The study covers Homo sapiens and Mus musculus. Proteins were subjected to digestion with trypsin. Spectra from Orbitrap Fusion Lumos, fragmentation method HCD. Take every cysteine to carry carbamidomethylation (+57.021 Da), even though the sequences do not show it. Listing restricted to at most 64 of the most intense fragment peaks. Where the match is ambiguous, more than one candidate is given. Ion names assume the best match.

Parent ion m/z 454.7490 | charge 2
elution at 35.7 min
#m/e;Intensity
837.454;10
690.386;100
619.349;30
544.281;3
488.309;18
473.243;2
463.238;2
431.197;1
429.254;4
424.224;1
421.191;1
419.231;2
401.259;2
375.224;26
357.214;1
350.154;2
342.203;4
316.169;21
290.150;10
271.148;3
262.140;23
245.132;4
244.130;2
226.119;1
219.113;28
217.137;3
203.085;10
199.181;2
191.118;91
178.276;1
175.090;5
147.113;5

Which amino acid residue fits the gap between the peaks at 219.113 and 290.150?
The observed gap, 71.037, agrees with the residue mass of alanine (A), 71.037.

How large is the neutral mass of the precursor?
Mass (neutral) 907.483 Da, computed as (m/z − 1.00728) × 2.

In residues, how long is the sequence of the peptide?
8 residues long.

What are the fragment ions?
- 147.113: y1 +K
- 262.140: y2 +D
- 375.224: y3 +I
- 488.309: y4 +I
- 619.349: y5 +M
- 690.386: y6 +A
- 837.454: y7 +F
- 419.231: y7 2+
- 219.113: b2 +AF
- 290.150: b3 +A
- 421.191: b4 +M
- 244.130: y2-H2O
- 357.214: y3-H2O
- 191.118: a2
- 175.090: internal-AM-CO
- 203.085: internal-AM
- 217.137: internal-MI-CO
- 245.132: internal-MI
- 316.169: internal-AMI
- 342.203: internal-IID
- 350.154: internal-FAM
- 429.254: internal-AMII
- 463.238: internal-FAMI
- 473.243: internal-MIID

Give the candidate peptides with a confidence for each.
AFAMIIDK 99%